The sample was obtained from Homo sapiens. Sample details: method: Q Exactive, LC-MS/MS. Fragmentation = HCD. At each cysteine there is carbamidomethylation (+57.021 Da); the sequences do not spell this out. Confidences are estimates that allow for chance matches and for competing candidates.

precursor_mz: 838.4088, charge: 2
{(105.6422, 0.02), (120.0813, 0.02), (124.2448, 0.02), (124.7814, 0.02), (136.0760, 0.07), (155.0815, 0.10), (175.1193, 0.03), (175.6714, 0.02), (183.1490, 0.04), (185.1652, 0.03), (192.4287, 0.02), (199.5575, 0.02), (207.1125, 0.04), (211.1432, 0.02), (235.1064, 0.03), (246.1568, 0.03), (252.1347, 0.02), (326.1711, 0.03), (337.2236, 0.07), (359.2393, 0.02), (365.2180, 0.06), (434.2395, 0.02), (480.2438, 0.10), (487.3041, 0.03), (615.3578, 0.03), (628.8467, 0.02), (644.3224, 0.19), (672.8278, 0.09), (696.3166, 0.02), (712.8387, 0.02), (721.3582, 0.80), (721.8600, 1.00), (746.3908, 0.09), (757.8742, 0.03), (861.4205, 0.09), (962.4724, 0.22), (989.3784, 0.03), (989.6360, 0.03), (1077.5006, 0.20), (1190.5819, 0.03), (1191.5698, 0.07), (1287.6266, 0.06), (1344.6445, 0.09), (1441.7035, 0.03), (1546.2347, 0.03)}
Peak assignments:
mz,ion
175.1193,y1
246.1568,y2
359.2393,y3
487.3041,y4
615.3578,y5
746.3908,y6
861.4205,y7
962.4724,y8
1077.5006,y9
1190.5819,y10
1287.6266,y11
644.3224,y11(2+)
1344.6445,y12
672.8278,y12(2+)
1441.7035,y13
721.3582,y13(2+)
235.1064,b2
712.8387,y13-NH3(2+)
207.1125,a2
155.0815,internal PG
183.1490,internal PL-CO
211.1432,internal PL
252.1347,internal PGP
326.1711,internal PLD
365.2180,internal PGPL
480.2438,internal PGPLD
136.0760,imm Y
721.8600,y13(2+)+i
Ranked matches: {"YAPGPLDTDMQQLAR": "confident"}
Elemental formula: C72H114N20O24S
Theoretical neutral mass: 1674.8036 Da
Precursor error: -0.3 ppm
Intensity explained: 88%
Order taken from the database: Y1-A2